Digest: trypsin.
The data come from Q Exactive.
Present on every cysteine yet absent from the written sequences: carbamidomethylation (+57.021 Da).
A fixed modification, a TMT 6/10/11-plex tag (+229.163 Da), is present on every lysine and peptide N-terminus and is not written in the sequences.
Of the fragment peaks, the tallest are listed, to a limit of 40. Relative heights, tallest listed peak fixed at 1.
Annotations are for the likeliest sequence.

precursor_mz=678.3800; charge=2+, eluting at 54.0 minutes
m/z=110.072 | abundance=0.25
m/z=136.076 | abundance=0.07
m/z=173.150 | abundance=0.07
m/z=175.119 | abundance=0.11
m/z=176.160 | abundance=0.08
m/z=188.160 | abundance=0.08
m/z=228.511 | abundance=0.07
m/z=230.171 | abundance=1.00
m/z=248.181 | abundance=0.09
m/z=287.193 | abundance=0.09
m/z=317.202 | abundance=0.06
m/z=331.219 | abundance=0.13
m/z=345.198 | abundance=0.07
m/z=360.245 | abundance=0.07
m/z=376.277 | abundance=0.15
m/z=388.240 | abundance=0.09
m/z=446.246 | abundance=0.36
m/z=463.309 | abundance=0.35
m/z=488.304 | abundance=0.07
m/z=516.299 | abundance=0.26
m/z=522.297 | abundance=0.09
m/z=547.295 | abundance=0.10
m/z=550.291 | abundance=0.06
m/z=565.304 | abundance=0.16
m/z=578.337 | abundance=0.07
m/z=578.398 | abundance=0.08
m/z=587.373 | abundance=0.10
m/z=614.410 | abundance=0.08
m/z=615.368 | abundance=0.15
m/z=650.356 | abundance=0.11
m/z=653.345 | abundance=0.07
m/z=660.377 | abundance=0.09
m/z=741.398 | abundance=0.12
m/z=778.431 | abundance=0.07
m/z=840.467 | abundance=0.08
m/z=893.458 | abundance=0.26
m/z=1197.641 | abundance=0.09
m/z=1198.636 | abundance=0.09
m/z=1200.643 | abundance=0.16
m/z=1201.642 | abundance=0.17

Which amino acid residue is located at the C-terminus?
K (lysine).

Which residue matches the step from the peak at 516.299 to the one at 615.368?
With a residue mass of 99.068, valine (V) matches the gap of 99.069.

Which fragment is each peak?
y1 (376.277) | y2 (463.309) | y3 (578.337) | y4 (741.398) | y5 (840.467) | b1 (287.193) | b2 (388.240) | b3 (516.299) | b4 (615.368) | b5 (778.431) | b6 (893.458) | a2 (360.245) | a3 (488.304) | a4 (587.373) | imm. Y (136.076) | tag ion (230.171)

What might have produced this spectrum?
GTQVYDSK 0.99

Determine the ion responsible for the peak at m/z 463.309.
You are looking at y2 at m/z 463.309, which corresponds to the last 2 residues (SK), charge 1+.